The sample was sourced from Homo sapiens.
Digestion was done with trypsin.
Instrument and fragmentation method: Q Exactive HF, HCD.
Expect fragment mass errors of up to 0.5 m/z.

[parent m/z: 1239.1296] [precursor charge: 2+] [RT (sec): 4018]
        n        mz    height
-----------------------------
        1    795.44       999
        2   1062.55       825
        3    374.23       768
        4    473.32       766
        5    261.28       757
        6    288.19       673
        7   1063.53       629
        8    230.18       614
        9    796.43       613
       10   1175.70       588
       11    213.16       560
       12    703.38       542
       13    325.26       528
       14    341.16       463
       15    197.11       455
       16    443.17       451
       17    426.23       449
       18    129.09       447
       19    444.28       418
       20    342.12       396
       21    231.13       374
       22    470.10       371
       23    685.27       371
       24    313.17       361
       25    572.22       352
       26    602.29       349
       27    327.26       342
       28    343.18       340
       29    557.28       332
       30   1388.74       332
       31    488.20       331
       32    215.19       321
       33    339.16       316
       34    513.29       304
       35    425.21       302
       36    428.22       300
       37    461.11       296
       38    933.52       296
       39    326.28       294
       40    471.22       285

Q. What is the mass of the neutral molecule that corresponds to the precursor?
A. Result 2476.245 Da; calc: (m/z − 1.00728) × 2.

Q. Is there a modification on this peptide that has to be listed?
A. No reportable modification.

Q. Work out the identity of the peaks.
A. 1062.55 y(9), 374.23 y(3), 473.32 y(4), 261.28 y(2), 1063.53 y(9) M+1, 1175.70 y(10), 703.38 y(6), 325.26 b(3)-H2O, 197.11 b(2)-H2O, 426.23 b(4)-H2O, 129.09 y(1)-H2O, 602.29 y(5), 1388.74 y(12), 215.19 b(2), 513.29 b(5)-H2O, 933.52 y(8)

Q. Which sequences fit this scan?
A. LTQTSSTEQLNVLETETEVLNK
Conf.: confident

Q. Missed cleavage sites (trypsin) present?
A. There are none.